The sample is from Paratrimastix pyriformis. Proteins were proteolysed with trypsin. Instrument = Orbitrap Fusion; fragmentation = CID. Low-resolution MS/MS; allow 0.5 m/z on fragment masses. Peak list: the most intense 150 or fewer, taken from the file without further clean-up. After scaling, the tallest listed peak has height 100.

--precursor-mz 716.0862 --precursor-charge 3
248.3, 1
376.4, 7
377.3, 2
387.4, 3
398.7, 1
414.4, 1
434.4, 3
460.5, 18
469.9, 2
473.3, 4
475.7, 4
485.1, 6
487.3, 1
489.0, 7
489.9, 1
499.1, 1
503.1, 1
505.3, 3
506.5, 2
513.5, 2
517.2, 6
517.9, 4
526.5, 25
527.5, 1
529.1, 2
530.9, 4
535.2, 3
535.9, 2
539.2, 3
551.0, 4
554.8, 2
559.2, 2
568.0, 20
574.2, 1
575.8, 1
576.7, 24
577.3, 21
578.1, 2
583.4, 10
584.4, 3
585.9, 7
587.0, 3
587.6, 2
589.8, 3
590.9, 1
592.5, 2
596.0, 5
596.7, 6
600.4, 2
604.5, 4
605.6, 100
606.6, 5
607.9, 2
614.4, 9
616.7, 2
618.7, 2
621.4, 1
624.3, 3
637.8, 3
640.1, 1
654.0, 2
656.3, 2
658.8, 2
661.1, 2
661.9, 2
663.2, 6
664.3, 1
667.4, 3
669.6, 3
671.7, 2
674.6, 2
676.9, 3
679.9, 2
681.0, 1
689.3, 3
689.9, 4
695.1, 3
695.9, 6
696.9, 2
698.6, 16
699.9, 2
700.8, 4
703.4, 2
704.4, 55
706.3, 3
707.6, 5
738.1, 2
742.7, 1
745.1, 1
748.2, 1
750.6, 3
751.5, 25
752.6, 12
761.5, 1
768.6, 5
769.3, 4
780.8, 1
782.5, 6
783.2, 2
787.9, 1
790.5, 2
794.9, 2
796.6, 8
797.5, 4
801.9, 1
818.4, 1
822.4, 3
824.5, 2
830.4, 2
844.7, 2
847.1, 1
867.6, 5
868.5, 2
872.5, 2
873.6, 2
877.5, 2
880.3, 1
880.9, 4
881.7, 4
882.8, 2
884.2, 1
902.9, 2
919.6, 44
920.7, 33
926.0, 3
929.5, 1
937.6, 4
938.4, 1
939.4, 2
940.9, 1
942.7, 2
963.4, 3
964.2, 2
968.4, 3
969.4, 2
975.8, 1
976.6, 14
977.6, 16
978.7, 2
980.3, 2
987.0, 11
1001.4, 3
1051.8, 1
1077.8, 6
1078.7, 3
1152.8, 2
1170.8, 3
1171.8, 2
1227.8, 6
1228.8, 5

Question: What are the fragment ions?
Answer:
m/z 387.4: y3
m/z 460.5: y9²⁺
m/z 576.7: b10-H2O²⁺
m/z 583.4: y5
m/z 584.4: y5+i
m/z 605.6: b11-H2O²⁺
m/z 614.4: b11²⁺
m/z 698.6: b13²⁺
m/z 751.5: y7
m/z 752.6: y7+i
m/z 782.5: b15²⁺
m/z 796.6: b6
m/z 797.5: b6+i
m/z 919.6: y9
m/z 976.6: y10
m/z 977.6: b19-H2O²⁺
m/z 987.0: b19²⁺

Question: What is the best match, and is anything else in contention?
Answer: (+229.16)-PADLAVATTTGPAPAPVLVR
Assignment confidence: near certain
Competing matches: none close

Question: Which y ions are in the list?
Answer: y3, y5, y7, y9 and y10.

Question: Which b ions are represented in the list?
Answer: b6, b11, b13, b15 and b19.

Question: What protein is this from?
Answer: Uncharacterized protein (PAPYR_2312, A0ABQ8UQ33), residues 118 to 137.